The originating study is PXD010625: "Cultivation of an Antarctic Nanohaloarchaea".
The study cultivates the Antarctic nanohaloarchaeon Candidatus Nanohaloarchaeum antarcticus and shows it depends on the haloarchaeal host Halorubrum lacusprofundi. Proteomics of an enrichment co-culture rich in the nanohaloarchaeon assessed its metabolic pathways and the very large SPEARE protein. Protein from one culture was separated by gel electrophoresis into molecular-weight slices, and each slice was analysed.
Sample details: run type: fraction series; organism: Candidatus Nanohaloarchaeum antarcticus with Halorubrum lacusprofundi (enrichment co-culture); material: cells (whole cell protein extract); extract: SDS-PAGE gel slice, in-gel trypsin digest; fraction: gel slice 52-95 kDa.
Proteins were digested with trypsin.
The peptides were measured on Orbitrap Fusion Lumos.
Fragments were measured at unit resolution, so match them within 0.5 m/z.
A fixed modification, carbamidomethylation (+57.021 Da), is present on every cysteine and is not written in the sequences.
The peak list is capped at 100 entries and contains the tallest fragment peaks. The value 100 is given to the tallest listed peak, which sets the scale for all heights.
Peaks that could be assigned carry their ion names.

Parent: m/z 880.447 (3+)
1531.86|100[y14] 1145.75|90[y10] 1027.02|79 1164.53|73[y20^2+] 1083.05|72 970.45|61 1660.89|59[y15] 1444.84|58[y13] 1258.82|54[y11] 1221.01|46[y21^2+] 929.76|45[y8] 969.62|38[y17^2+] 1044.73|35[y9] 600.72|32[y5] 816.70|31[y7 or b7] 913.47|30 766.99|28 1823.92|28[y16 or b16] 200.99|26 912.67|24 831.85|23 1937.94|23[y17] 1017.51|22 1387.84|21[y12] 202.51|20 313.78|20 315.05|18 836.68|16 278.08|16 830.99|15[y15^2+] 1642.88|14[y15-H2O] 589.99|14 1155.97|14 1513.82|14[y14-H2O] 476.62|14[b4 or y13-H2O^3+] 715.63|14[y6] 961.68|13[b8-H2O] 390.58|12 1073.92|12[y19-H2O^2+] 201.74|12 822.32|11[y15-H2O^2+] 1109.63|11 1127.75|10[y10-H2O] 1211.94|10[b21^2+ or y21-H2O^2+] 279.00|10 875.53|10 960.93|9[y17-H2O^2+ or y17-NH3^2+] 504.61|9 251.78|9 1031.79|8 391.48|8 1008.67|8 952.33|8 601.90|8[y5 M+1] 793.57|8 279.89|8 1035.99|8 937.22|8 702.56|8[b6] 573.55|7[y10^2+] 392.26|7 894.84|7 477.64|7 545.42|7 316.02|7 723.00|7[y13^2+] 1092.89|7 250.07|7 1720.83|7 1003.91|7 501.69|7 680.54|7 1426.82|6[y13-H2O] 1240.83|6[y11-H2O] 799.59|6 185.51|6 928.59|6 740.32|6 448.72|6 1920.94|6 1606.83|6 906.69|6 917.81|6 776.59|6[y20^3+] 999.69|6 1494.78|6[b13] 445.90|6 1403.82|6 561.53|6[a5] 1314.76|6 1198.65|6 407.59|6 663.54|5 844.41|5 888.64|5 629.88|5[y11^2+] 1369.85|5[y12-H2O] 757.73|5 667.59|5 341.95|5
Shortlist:
- AQLYLLNYESGEITDLTDRPEAK - 99%
Mods: none | Calculated mass: 2638.3126 Da | Matched intensity: 53% | Measured neutral mass: 2638.319 Da